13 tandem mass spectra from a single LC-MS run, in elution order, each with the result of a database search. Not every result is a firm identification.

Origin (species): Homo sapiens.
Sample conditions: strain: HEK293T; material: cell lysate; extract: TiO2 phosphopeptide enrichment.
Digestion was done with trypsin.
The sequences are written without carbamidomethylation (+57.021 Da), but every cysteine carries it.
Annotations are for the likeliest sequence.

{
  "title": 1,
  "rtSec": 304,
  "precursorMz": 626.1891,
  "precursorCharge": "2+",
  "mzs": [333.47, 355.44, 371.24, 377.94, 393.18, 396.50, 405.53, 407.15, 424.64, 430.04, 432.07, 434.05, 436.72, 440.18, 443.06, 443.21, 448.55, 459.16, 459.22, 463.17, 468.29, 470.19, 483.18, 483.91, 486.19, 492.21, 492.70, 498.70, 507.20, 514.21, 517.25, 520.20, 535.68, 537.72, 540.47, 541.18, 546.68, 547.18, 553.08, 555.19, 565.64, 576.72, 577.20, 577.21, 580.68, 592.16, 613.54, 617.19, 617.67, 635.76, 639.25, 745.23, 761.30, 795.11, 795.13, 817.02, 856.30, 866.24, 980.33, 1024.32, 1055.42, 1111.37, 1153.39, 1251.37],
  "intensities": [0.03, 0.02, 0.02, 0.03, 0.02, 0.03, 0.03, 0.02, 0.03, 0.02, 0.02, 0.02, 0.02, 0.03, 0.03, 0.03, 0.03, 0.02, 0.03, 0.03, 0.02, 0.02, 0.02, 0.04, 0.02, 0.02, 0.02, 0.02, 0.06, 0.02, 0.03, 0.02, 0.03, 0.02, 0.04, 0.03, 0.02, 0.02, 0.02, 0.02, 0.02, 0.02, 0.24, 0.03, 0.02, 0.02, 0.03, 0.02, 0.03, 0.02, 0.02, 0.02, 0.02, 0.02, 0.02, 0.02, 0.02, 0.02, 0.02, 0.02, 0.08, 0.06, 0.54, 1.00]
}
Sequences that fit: none found

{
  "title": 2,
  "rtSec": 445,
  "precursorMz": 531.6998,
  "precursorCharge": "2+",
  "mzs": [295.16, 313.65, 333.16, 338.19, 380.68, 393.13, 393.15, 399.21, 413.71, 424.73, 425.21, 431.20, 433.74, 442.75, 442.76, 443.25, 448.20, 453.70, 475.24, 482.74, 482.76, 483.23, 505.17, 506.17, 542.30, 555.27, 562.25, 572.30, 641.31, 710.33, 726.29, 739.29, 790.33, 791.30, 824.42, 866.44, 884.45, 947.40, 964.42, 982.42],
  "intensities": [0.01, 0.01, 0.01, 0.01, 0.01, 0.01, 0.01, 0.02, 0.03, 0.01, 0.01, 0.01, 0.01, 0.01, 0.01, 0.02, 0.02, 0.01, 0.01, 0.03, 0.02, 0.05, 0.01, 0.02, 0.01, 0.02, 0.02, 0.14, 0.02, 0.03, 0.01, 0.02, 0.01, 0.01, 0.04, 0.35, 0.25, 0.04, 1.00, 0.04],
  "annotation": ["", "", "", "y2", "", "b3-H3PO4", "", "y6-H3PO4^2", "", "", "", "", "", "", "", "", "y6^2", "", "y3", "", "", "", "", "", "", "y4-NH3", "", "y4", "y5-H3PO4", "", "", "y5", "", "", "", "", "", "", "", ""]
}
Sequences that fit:
1) S(+79.97)RS(+79.97)PHYR: 90%
Explained intensity: 12%
Protein's organism: Homo sapiens

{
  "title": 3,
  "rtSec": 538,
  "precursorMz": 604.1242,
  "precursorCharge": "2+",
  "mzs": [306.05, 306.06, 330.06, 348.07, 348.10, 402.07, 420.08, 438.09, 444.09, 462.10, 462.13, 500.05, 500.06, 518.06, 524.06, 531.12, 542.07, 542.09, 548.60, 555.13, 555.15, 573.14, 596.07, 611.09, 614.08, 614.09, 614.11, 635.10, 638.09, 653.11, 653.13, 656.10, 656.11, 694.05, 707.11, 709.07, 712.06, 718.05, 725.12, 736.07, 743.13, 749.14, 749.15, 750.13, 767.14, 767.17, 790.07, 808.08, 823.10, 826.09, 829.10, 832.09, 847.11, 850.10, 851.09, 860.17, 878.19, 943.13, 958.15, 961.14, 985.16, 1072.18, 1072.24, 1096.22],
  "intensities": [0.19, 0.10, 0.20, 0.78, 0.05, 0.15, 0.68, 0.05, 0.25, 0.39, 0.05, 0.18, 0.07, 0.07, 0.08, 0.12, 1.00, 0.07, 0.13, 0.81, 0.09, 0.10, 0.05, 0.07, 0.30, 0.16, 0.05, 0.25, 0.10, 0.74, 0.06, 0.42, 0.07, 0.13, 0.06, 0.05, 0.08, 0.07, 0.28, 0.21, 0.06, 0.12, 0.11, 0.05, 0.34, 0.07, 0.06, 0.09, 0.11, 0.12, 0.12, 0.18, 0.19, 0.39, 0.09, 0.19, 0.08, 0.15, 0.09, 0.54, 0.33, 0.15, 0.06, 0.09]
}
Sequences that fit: no confident match

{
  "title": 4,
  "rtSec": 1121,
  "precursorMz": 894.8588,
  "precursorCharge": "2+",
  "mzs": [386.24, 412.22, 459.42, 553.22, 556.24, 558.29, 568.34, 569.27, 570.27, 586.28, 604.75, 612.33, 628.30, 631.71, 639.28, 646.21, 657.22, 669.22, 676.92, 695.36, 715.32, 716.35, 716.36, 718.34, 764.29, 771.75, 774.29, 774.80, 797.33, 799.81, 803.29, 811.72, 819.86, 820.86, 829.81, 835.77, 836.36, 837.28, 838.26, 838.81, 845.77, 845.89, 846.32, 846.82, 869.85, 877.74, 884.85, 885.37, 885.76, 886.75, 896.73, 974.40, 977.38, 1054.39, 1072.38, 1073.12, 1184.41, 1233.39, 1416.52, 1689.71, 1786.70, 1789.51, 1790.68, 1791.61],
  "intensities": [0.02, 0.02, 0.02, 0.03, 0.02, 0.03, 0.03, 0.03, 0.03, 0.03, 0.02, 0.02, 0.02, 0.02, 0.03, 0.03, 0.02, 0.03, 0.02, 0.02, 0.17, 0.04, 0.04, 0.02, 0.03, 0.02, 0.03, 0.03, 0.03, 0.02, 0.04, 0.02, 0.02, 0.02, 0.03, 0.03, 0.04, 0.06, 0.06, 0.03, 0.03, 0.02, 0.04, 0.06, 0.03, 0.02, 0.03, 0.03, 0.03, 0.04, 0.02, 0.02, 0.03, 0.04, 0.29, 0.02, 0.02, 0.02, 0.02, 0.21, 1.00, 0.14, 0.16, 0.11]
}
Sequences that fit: unknown

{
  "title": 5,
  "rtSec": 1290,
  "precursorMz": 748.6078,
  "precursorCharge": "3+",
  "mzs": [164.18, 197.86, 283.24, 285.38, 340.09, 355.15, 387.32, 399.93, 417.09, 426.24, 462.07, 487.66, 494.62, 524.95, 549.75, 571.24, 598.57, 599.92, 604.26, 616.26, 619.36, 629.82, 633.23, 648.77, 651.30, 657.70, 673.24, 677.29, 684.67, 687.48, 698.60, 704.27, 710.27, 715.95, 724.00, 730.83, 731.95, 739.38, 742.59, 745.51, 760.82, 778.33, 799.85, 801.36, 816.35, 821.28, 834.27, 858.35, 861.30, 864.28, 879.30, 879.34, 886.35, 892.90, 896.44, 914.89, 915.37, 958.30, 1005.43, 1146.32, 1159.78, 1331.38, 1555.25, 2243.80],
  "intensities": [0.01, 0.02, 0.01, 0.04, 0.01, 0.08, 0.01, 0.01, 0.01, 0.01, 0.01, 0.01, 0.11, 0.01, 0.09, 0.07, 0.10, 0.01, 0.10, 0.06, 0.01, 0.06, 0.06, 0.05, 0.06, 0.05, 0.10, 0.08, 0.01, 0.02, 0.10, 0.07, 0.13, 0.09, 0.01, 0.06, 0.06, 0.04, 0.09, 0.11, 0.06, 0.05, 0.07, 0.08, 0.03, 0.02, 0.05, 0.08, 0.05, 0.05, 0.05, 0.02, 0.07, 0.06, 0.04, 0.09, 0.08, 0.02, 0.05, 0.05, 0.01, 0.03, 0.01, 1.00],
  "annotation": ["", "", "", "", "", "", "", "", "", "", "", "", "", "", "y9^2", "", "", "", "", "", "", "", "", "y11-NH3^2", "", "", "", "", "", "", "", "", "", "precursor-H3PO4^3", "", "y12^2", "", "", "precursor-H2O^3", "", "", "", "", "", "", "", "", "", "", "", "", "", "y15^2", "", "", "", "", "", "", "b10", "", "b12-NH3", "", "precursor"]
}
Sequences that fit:
1) Y(+79.97)GDGGSS(+79.97)FQSTTGHCVHMR: 25%
2) Y(+79.97)GDGGS(+79.97)SFQSTTGHCVHMR: 25%
The site of the modification is ambiguous.

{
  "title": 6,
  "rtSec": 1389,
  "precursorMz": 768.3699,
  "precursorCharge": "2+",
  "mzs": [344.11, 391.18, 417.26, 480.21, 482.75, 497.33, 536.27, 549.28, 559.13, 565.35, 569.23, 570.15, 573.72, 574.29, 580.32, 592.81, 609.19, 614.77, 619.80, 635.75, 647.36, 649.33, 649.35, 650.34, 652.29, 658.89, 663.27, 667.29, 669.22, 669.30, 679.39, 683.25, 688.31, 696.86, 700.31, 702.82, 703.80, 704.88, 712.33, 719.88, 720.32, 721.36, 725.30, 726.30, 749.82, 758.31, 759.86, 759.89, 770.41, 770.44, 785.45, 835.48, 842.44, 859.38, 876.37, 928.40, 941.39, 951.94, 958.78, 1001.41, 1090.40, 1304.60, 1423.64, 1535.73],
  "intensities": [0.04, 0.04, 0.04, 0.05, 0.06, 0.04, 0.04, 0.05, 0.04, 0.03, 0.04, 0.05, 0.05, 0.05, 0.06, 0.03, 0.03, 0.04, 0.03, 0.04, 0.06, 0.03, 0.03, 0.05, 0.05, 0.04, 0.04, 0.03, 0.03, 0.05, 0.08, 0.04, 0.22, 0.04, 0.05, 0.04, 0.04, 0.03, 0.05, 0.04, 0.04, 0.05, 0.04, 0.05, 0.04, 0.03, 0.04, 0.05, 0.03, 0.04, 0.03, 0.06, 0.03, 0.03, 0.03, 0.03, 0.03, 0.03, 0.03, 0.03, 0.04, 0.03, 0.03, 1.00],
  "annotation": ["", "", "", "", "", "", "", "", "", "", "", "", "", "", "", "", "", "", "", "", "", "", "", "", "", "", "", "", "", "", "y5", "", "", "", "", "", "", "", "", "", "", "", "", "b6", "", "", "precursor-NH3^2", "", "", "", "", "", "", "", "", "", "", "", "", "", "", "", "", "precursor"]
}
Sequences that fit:
1) T(+79.97)EVTSKMFQKTR: 30%
2) TEVTS(+79.97)KMFQKTR: 10%
The site of the modification is ambiguous.

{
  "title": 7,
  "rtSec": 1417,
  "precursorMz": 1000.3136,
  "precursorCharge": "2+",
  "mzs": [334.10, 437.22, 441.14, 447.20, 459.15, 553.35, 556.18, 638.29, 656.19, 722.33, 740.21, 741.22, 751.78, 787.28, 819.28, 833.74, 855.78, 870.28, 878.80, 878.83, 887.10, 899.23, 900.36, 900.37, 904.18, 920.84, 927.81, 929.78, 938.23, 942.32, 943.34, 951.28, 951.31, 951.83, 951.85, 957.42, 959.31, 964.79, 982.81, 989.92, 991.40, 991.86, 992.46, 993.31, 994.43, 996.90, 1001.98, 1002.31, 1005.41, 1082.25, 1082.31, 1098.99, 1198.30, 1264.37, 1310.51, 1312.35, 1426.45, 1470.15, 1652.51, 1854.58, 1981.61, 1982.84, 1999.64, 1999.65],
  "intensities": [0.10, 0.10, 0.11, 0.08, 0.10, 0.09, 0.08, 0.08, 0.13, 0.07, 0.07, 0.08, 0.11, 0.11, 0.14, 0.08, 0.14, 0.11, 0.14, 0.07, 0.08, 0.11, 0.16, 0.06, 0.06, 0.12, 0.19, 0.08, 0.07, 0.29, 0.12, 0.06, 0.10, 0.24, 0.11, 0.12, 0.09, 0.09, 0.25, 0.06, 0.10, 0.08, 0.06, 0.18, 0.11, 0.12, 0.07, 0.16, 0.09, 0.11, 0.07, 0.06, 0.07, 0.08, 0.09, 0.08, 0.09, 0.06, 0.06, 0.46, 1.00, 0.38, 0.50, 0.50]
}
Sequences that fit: unidentified

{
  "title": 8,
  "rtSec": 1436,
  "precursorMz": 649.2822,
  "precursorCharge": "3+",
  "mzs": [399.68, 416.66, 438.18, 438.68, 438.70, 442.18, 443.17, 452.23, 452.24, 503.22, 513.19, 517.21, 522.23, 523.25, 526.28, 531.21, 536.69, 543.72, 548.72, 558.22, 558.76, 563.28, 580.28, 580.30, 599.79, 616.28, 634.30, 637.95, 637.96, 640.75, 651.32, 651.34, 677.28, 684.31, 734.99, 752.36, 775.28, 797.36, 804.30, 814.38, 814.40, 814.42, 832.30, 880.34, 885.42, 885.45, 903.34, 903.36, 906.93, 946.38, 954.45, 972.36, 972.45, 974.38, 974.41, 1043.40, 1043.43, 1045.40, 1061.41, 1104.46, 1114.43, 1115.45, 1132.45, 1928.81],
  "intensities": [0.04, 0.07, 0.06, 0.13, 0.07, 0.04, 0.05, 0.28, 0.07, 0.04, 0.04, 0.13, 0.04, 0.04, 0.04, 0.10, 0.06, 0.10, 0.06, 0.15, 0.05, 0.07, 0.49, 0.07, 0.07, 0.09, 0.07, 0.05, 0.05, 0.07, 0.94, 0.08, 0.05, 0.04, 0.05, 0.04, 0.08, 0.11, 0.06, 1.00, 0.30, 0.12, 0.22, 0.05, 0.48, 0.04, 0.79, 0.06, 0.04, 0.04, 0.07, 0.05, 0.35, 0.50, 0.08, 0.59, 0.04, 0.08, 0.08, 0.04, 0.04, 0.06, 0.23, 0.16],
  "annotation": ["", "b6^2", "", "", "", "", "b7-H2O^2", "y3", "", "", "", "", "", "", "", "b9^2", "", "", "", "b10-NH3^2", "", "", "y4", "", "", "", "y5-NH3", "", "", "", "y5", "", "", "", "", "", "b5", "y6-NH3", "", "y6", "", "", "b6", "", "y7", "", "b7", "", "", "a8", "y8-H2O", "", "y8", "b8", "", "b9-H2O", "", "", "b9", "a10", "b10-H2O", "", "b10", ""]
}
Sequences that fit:
1) YRPY(+79.97)DGAASAYAQNYR: 85%
2) Y(+79.97)RPYDGAASAYAQNYR: 15%
The site of the modification is ambiguous.
Explained intensity: 70%
Protein's organism: Homo sapiens

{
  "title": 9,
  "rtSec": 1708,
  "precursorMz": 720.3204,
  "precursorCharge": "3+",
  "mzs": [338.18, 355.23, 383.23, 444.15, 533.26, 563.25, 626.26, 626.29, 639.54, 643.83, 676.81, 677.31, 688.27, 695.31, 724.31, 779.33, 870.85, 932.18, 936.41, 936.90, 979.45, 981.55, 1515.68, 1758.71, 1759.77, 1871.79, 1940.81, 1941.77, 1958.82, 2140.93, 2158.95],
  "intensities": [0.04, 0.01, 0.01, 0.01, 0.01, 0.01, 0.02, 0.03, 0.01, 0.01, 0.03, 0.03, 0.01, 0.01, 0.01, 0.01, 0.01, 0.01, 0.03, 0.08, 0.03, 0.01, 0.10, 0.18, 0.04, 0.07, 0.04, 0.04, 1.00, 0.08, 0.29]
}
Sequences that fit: unassigned

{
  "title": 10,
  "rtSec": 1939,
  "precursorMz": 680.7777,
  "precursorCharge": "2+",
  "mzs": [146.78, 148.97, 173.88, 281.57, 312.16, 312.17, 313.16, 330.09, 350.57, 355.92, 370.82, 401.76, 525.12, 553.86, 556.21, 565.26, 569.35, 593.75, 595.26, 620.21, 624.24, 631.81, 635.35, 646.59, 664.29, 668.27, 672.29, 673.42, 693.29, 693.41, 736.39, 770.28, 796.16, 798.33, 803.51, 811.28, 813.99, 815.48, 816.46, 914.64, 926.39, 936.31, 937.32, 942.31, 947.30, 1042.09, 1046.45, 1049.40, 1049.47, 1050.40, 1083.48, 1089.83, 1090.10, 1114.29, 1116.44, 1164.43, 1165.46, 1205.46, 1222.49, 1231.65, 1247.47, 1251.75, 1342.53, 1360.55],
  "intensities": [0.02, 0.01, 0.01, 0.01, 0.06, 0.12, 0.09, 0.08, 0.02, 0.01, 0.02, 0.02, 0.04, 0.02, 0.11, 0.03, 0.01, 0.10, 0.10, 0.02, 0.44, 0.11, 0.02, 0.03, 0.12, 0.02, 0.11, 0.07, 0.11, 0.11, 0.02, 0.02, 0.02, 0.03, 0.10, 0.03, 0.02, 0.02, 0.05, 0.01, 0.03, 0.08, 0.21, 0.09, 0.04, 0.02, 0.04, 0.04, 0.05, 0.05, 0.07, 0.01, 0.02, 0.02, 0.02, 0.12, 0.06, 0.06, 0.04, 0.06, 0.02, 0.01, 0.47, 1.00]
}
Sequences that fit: unidentified

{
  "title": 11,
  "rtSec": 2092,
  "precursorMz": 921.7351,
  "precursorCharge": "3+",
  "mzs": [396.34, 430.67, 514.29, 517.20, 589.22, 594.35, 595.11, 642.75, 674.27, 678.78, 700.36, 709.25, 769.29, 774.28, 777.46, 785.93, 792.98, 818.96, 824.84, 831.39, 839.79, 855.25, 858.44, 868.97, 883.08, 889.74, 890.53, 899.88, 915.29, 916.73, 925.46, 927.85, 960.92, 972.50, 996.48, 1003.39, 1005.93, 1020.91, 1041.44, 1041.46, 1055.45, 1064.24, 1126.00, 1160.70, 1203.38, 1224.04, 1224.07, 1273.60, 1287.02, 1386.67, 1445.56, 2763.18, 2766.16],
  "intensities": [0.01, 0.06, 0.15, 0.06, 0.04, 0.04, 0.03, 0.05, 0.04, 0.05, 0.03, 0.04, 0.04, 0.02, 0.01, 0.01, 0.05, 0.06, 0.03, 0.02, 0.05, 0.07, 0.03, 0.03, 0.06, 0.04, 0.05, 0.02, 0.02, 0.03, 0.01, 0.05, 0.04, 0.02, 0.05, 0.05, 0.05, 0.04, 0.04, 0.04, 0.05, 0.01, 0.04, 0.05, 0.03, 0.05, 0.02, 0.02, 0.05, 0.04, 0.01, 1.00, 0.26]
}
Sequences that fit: unassigned

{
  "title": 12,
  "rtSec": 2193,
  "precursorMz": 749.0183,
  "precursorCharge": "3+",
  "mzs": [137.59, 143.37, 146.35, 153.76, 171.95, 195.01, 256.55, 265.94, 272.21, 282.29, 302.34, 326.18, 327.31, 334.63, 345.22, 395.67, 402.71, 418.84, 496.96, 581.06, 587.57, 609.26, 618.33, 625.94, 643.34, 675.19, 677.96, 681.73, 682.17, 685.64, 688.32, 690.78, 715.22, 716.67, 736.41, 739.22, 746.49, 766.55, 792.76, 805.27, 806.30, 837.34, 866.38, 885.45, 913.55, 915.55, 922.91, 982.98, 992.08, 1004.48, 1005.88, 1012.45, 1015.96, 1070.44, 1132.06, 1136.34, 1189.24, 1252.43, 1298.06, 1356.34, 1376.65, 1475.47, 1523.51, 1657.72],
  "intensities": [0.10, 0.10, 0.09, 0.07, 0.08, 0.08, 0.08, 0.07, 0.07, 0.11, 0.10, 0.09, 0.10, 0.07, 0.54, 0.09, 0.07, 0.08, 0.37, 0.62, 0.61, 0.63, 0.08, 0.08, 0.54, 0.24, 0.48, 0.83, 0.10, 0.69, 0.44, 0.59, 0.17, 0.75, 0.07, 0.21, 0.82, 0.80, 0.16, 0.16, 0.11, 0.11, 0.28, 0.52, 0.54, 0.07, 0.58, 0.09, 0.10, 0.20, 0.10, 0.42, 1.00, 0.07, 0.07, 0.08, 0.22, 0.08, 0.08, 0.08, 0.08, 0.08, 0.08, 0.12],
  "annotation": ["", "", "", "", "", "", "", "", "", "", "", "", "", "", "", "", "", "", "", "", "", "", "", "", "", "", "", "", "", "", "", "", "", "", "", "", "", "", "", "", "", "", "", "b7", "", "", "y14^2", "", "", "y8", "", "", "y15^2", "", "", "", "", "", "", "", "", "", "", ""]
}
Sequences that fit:
1) TLWNQELY(+79.97)IQQDNSERK: 50%

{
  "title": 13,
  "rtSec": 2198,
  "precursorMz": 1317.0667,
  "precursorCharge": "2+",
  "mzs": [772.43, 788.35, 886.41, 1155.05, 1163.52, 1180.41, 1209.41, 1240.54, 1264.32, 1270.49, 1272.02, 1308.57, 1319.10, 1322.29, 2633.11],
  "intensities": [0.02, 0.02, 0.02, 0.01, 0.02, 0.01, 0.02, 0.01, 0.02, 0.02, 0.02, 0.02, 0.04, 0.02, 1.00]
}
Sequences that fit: unidentified